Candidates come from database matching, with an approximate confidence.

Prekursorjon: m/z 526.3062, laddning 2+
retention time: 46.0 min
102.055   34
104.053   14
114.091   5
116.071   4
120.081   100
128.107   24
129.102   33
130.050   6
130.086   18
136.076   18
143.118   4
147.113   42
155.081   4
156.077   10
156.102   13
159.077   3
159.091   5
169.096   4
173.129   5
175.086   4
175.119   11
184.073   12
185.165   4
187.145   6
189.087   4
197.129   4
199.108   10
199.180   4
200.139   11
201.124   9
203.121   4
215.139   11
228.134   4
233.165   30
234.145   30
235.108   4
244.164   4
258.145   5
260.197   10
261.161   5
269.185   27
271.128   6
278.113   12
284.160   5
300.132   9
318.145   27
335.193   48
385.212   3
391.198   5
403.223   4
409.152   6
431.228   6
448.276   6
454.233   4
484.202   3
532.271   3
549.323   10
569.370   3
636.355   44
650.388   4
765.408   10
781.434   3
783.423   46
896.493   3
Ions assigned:
147.113 → y1
234.145 → y2
335.193 → y3
448.276 → y4
549.323 → y5
636.355 → y6
783.423 → y7
156.102 → b1
269.185 → b2
129.102 → y1-18
130.086 → y1-17
765.408 → y7-18
128.107 → a1
187.145 → int. TI-28
189.087 → int. ST
197.129 → int. TI-18
215.139 → int. TI
233.165 → int. IF-28
235.108 → int. FS
261.161 → int. IF
120.081 → Imm-F
Candidate: [Acetyl]-LIFSTITSK
Match confidence: 99%
PTMs: acetylation on the N-terminus
Formula: C49H82N10O15
Error: +1.6 ppm
Species: Homo sapiens
Residues the ladder does not order: none

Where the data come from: organism=Homo sapiens. Conditions of this sample: run type: fraction series; material: post-mortem brain tissue; clinical group: dementia; fraction: ERLIC fraction 04. Proteolysis: trypsin. Fragmentation mode: HCD.